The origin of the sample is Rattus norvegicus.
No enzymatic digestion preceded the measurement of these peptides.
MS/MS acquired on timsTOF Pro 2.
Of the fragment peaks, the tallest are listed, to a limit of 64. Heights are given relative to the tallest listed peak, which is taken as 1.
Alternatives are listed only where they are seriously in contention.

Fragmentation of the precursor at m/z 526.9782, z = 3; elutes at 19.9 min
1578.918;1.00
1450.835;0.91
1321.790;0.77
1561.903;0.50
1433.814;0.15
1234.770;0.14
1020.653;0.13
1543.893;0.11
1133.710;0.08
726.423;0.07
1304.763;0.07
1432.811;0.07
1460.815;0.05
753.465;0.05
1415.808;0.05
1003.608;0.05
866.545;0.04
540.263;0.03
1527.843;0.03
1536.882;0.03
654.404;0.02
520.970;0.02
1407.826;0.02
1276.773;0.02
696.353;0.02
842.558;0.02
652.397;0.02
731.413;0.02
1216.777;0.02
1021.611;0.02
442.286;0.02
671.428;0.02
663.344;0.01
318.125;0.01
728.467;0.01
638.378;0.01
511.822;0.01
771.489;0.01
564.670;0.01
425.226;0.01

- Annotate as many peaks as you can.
  - y6, 671.43
- y8^2+, 442.29
- y9, 1020.65
- y10, 1133.71
- y11, 1234.77
- y12, 1321.79
- y13, 1450.84
- b6, 696.35
- b9, 1021.61
- y6-NH3, 654.40
- y7-NH3, 753.47
- y8-NH3, 866.55
- y11-H2O, 1216.78
- y12-NH3, 1304.76
- y12-H2O^2+, 652.40
- y13-H2O, 1432.81
- y13-NH3, 1433.81
- b9-H2O, 1003.61
- precursor-H2O^3+, 520.97
- precursor, 1578.92
- EST internal, 318.13

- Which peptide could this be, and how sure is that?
  KESTLHLVLRLRGG
Confidence: very high, 99%